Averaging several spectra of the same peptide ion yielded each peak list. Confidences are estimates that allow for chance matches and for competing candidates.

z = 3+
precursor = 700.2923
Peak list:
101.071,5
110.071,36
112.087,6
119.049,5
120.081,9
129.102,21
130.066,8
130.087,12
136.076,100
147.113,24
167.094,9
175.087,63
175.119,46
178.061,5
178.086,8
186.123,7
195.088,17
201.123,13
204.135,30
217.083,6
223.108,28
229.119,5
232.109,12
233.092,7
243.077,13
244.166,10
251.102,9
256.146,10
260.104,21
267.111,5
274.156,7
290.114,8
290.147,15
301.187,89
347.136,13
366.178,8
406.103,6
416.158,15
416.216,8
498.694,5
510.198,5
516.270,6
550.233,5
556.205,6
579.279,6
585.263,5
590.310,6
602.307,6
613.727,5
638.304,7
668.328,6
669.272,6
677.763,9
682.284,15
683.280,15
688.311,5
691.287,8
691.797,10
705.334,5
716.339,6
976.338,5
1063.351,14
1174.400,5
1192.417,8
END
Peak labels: 147.113 (y(1) +K) | 204.135 (y(2) +G) | 301.187 (y(3) +P) | 416.216 (y(4) +D) | 579.279 (y(5) +Y) | 290.147 (y(5)++) | 716.339 (y(6) +H) | 682.284 (y(12)++) | 129.102 (y(1)-H2O) | 130.087 (y(1)-NH3) | 186.123 (y(2)-H2O) | 416.158 (int. HYD) | 110.071 (immonium H) | 136.076 (immonium Y)
Peptide matches: {"YS[Methyl]GWVESSDNDEHYDPGK": "fairly high"}
Monoisotopic mass: 2097.8552 Da
Taxon: Escherichia coli

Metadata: The sample is from Escherichia coli. These are HCD spectra.